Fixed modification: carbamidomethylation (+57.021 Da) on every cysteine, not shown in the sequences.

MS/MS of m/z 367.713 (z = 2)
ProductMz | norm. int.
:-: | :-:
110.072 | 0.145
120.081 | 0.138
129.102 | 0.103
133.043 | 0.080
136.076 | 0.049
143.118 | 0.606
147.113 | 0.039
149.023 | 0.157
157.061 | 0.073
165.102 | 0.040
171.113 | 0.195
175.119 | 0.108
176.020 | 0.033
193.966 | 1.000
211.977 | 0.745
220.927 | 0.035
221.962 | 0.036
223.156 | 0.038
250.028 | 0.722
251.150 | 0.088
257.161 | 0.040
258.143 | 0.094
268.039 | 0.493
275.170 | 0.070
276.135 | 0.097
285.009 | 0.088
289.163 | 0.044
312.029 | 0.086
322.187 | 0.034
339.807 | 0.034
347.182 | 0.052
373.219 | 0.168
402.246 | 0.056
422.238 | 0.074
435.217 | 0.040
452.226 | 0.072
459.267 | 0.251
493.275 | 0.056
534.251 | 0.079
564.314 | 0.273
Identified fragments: a2 (143.12), y5 (564.31), b2 (171.11), immonium F (120.08), y1-H2O (129.10), y2-NH3 (258.14), y3 (422.24), y2 (275.17), y4 (493.28), y2-H2O (257.16), y1 (147.11)
Candidates, best first:
* AVAAFQK, probability 0.99
Calculated monoisotopic mass: 733.4123 Da
Bond coverage: 5 of 6
Measured neutral mass: 733.411 Da

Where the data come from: Cleaved with trypsin. The experiment used Orbitrap Fusion as its mass spectrometer. Where isotope peaks gave a fragment's charge, it was converted to its singly charged m/z.